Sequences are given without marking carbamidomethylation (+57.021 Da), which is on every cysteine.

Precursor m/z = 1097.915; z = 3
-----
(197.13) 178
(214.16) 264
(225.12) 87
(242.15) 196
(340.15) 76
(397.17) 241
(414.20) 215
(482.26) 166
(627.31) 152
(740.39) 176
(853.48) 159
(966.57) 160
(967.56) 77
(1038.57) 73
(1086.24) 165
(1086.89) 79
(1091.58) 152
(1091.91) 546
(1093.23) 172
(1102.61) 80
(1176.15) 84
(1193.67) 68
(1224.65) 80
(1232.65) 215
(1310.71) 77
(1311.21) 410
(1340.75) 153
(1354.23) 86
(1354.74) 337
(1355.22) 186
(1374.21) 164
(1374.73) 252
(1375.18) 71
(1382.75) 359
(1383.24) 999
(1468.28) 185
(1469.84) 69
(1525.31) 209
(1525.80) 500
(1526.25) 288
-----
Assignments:
  214.16 a2
  225.12 b2-NH3
  242.15 b2
  340.15 b3-NH3
  397.17 b4-NH3
  414.20 b4
  627.31 y5
  740.39 y6
  853.48 y7
  966.57 y8
  1091.58 prec-H2O 3+
  1091.91 prec-NH3 3+
  1193.67 y10
  1232.65 y20 2+
  1310.71 y22 2+
  1311.21 y22 2+ isotope
  1340.75 y11
  1354.23 y23 2+
  1374.21 y24-NH3 2+
  1382.75 y24 2+
  1383.24 y24 2+ isotope
  1525.31 y27 2+
  1525.80 y27 2+ isotope
Proposed peptide: QIDGIGSGVNFQLNNQHKFNILILYSTTR with an M+1 precursor, 90%
Chemical formula: C147H232N42O44
Share of listed intensity explained: 69%
Backbone bonds with an ion: 12 of 28
Protein: F-box only protein 4 (FBXO4, Q9UKT5)
Organism: Homo sapiens
Precursor neutral mass: 3290.723 Da (M+1 peak)

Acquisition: The origin of the sample is Homo sapiens. Protease: trypsin. These are HCD spectra.